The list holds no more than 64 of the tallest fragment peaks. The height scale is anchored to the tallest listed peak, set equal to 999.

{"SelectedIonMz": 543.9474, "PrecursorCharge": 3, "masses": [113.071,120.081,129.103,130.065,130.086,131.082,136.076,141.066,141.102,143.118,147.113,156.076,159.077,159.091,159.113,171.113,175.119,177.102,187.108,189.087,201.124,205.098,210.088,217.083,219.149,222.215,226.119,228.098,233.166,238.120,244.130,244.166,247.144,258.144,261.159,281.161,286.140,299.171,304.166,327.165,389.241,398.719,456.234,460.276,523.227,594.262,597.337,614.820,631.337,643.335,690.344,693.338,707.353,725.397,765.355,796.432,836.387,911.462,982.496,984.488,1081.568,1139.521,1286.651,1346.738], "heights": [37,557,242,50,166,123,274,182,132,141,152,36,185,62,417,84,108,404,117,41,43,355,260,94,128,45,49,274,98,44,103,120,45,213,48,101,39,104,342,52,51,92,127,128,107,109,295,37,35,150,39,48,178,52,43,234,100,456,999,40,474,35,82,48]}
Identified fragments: 147.113 is y1, 389.241 is y3, 460.276 is y4, 597.337 is y5, 299.171 is y5^2, 725.397 is y6, 796.432 is y7, 398.719 is y7^2, 911.462 is y8, 456.234 is y8^2, 982.496 is y9, 1081.568 is y10, 614.820 is y11^2, 643.335 is y12^2, 159.077 is b2, 129.103 is y1-H2O, 130.086 is y1-NH3, 258.144 is y2-H2O, 141.066 is b2-H2O, 228.098 is b3-H2O, 327.165 is b4-H2O, 131.082 is a2, 143.118 is internal-VA-CO, 159.113 is internal-SV-CO, 171.113 is internal-VA, 177.102 is internal-GF-CO, 187.108 is internal-SV, 189.087 is internal-TS, 205.098 is internal-GF, 219.149 is internal-FV-CO, 226.119 is internal-SVG-H2O, 244.130 is internal-SVG, 247.144 is internal-FV, 286.140 is internal-VAD, 304.166 is internal-VGF, 120.081 is imm(F)
Proposed sequence: GTSVGFVADAQHALEK
Assignment confidence: 0.99
Modifications: none
Theoretical neutral mass: 1628.8158 Da
Precursor error: +2.8 ppm
Matched intensity: 76%
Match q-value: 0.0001
Measured neutral mass: 1628.820 Da
Residues the ladder does not order: G1-T2, S3-V4, L14-E15

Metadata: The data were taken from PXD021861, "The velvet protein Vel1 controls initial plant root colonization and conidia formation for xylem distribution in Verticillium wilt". Origin (species): Verticillium dahliae JR2. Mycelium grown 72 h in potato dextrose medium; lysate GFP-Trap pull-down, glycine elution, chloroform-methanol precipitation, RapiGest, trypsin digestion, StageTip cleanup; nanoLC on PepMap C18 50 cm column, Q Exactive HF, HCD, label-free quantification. Digestion was done with trypsin. Tandem mass spectra were obtained on Q Exactive HF. Processing: isotope clusters collapsed and converted to charge 1; other peaks left as measured.